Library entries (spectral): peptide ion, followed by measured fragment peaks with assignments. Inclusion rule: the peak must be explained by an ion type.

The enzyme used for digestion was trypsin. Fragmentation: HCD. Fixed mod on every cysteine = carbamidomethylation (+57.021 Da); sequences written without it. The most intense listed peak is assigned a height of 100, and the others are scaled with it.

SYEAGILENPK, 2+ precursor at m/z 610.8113
pico 86.096 intens. 21 imm(L/I)
pico 87.055 intens. 6 imm(N)
pico 102.055 intens. 3 imm(E)
pico 129.102 intens. 34 y1-18
pico 130.086 intens. 3 y1-17
pico 136.075 intens. 21 imm(Y)
pico 147.112 intens. 4 y1
pico 173.091 intens. 2 internal-EA-28
pico 183.076 intens. 4 internal-EA-18
pico 201.085 intens. 2 internal-EA
pico 212.102 intens. 2 internal-NP
pico 223.107 intens. 100 a2
pico 226.154 intens. 4 y2-18
pico 242.149 intens. 2 internal-AGI
pico 243.131 intens. 2 internal-LE
pico 244.165 intens. 13 y2
pico 251.102 intens. 20 b2
pico 265.117 intens. 2 internal-YE-28
pico 293.111 intens. 2 internal-YE
pico 341.184 intens. 5 y3-17
pico 357.176 intens. 2 internal-LEN
pico 358.207 intens. 6 y3
pico 362.133 intens. 2 b3-18
pico 380.144 intens. 4 b3
pico 469.238 intens. 2 y4-18
pico 487.249 intens. 4 y4
pico 600.333 intens. 9 y5
pico 770.438 intens. 4 y7
pico 841.475 intens. 3 y8
ID confidence: 99%